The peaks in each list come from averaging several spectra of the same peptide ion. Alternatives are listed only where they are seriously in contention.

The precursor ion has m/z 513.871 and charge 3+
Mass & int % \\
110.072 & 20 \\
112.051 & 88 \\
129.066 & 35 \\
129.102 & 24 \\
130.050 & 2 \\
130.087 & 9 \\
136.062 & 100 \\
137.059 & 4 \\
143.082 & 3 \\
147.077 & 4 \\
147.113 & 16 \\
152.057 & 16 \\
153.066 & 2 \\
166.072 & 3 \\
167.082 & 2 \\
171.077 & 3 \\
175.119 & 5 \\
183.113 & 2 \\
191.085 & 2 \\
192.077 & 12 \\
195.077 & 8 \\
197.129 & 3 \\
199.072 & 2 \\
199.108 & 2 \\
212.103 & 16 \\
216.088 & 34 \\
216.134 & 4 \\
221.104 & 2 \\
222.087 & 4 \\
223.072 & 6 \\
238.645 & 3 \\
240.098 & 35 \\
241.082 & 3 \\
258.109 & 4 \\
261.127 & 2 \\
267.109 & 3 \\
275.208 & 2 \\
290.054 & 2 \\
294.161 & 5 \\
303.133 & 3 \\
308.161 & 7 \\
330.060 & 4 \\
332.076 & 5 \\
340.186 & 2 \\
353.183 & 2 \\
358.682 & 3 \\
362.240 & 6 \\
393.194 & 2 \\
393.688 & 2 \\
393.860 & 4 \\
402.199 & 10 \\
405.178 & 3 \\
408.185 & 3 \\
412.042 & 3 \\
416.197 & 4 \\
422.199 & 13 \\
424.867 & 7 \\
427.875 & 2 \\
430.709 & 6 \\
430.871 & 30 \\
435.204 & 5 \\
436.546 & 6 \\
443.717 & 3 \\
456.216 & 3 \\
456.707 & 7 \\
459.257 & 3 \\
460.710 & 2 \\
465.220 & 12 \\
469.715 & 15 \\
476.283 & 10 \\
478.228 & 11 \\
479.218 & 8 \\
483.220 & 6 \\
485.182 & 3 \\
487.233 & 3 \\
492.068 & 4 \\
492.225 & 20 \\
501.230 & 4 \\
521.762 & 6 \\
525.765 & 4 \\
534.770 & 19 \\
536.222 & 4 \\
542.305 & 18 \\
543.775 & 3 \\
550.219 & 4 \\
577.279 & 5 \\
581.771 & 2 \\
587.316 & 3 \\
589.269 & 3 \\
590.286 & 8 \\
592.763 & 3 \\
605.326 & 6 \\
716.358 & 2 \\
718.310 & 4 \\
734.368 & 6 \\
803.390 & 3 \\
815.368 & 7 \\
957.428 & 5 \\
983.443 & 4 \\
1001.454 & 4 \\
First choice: EQLS[Phospho]TS[Phospho]EENSKK [likely]; alternatively EQLST[Phospho]S[Phospho]EENSKK [long shot]; alternatively EQLS[Phospho]T[Phospho]SEENSKK [long shot]
The peaks do not settle the modification site.
Peaks accounted for for the leading candidate:
129.102	y1-H2O
130.087	y1-NH3
147.113	y1
238.645	y4++
240.098	b2-H2O
241.082	b2-NH3
258.109	b2
275.208	y2
294.161	y5-H2O++
353.183	b3-H2O
358.682	y6-H2O++
362.240	y3
402.199	y7-H3PO4++
459.257	y4-NH3
476.283	y4
536.222	y9-H3PO4++
587.316	y5-H2O
592.763	y10-H3PO4++
605.326	y5
716.358	y6-H2O
734.368	y6
803.390	y7-H3PO4

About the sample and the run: The origin of the sample is Escherichia coli. Fragmentation | HCD.